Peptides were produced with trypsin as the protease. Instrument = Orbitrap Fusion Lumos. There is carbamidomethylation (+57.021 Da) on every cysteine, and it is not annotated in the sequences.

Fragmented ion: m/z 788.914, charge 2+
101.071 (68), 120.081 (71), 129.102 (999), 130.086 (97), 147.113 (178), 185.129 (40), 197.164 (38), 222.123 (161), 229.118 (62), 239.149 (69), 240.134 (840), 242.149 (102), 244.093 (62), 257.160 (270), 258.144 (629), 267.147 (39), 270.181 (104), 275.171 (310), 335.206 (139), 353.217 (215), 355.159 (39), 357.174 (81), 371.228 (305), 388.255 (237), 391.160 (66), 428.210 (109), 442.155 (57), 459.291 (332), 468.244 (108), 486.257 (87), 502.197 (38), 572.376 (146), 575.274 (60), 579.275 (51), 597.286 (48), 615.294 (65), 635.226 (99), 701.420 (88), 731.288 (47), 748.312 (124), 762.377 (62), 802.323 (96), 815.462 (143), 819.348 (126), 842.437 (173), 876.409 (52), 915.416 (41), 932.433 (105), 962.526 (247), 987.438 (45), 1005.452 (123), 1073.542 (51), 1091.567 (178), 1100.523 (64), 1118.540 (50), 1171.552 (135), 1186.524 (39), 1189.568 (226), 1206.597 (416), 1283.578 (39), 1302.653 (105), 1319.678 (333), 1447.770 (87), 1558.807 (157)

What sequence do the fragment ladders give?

The 2+ precursor ion, m/z 788.914, has neutral mass 1575.813 Da.

Beginning at water plus a proton (19.018), read the y ions from the C-terminus:
y1 147.113: +128.095 = K
y2 275.171: +128.058 = Q
y3 388.255: +113.084 = L/I
y4 459.291: +71.036 = A
y5 572.376: +113.085 = L/I
y6 701.420: +129.044 = E
y7 815.462: +114.042 = N
y8 962.526: +147.064 = F
y9 1091.567: +129.041 = E
y10 1206.597: +115.030 = D
y11 1319.678: +113.081 = L/I
y12 1447.770: +128.092 = K
What remains between the final y ion and the whole peptide (MH+)? 129.05 = E

In the b series, reading runs from the N-terminus and begins at a proton (1.007):
b2 258.144: +257.137 = possibly E + K, or R + T (order not shown)
b3 371.228: +113.084 = L/I
b4 486.257: +115.029 = D
b5 615.294: +129.037 = E
b7 876.409: +261.115 = possibly F + N (order not shown)
b8 1005.452: +129.043 = E
b9 1118.540: +113.088 = L/I
b10 1189.568: +71.028 = A
b11 1302.653: +113.085 = L/I
From the last b ion to the whole peptide (MH+, less water): 256.16 = possibly K + Q (order not shown)

Matched to EKLDEFNELAIQK, 1575.814 Da calc. The ladders do not distinguish L from I.

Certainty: 99%
Peak annotations:
y1 +K: 147.113
y2 +Q: 275.171
y3 +I: 388.255
y4 +A: 459.291
y5 +L: 572.376
y6 +E: 701.420
y7 +N: 815.462
y8 +F: 962.526
y9 +E: 1091.567
y10 +D: 1206.597
y11 +L: 1319.678
y12 +K: 1447.770
b2 +EK: 258.144
b3 +L: 371.228
b4 +D: 486.257
b5 +E: 615.294
b7 +FN: 876.409
b8 +E: 1005.452
b9 +L: 1118.540
b10 +A: 1189.568
b11 +I: 1302.653
y1-H2O: 129.102
y1-NH3: 130.086
y2-H2O: 257.160
b2-H2O: 240.134
b3-H2O: 353.217
b4-H2O: 468.244
b5-H2O: 597.286
b8-H2O: 987.438
b9-H2O: 1100.523
b10-H2O: 1171.552
int(LA): 185.129
int(LD): 229.118
int(IQ): 242.149
int(NE): 244.093
int(NEL): 357.174
int(EFN): 391.160
int(NELA): 428.210
Q immonium: 101.071
F immonium: 120.081